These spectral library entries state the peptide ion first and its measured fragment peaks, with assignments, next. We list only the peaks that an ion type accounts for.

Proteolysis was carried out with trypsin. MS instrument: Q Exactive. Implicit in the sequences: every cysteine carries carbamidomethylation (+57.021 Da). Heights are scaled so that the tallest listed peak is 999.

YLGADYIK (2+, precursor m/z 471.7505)
84.081 22 Imm-K-NH3
86.097 245 Imm-L/I
129.066 14 int(GA)
129.103 48 y1-H2O
130.087 20 y1-NH3
136.076 999 Imm-Y
147.113 56 y1
244.093 63 int(GAD)
249.160 562 a2
260.198 59 y2
277.155 74 b2
279.098 11 int(DY)
334.177 12 b3
357.178 12 int(LGAD)
407.156 104 int(GADY)
423.261 47 y3
492.246 49 a5
520.241 47 b5
538.287 22 y4
609.325 21 y5
666.347 521 y6
779.431 133 y7
Certainty: 99%

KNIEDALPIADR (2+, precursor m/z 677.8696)
101.108 232 a1
102.055 76 Imm-E
175.119 567 y1
226.120 442 b2-NH3
243.145 73 b2
356.228 120 b3
571.319 999 y5
669.350 259 precursor-NH3²⁺
671.339 109 b6
684.402 142 y6
755.448 483 y7
784.412 111 b7
870.467 509 y8
999.515 805 y9
1112.597 718 y10
1226.643 639 y11
Certainty: 99%

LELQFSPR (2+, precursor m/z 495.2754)
70.065 41 Imm-P
84.045 35 Imm-E-H2O
86.097 999 Imm-L/I
101.071 45 Imm-Q
102.055 67 Imm-E
120.081 61 Imm-F
175.119 42 y1
215.139 537 a2
225.123 44 b2-H2O
242.150 155 int(LQ)
243.134 661 b2
255.146 63 y2-NH3
272.173 88 y2
308.663 30 y5-H2O²⁺
317.669 29 y5²⁺
342.177 25 y3-NH3
353.183 33 int(ELQ-H2O)
356.219 47 b3
359.204 166 y3
365.700 41 y6-NH3²⁺
371.193 19 int(ELQ)
374.209 54 y6²⁺
506.273 511 y4
616.322 25 y5-H2O
617.307 81 y5-NH3
634.332 416 y5
730.393 22 y6-NH3
747.416 639 y6
859.434 28 y7-NH3
876.459 173 y7
Certainty: 99%

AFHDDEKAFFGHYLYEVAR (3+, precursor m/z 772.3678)
175.119 144 y1
191.118 232 a2
195.088 63 int(GH)
219.112 51 b2
229.130 41 y2-NH3
246.157 25 y2
253.094 193 int(HD)
273.137 21 int(HY-CO)
285.135 48 int(FH)
301.130 24 int(HY)
338.162 151 b3-H2O
345.225 120 y3
356.172 352 b3
358.152 38 int(GHY)
368.120 87 int(HDD)
471.198 131 b4
474.270 131 y4
497.162 52 int(HDDE)
525.774 224 y8²⁺
531.242 24 b9²⁺
554.285 116 y9²⁺
586.225 92 b5
627.820 128 y10²⁺
637.332 455 y5
699.667 999 y17³⁺
701.348 89 y11²⁺
701.815 229 b12²⁺
715.265 93 b6
736.868 120 y12²⁺
748.689 189 y18³⁺
750.416 747 y6
766.362 52 precursor-H2O³⁺
766.702 139 precursor-NH3³⁺
783.345 179 b13²⁺
800.919 67 y13²⁺
801.424 83 y13²⁺ M+1
839.887 82 b14²⁺
843.361 93 b7
865.444 91 y14²⁺
896.382 75 b8-H2O
913.479 809 y7
921.423 22 b15²⁺
922.950 149 y15²⁺
923.456 221 y15²⁺ M+1
971.955 40 y16-NH3²⁺
980.467 526 y16²⁺
985.937 58 b16²⁺
1048.998 269 y17²⁺
1050.525 263 y8
1061.473 60 b9
1107.561 390 y9
1208.542 57 b10
1254.629 192 y10
1265.567 104 b11
1401.695 126 y11
1402.702 130 y11 M+1
1472.725 88 y12
Certainty: 99%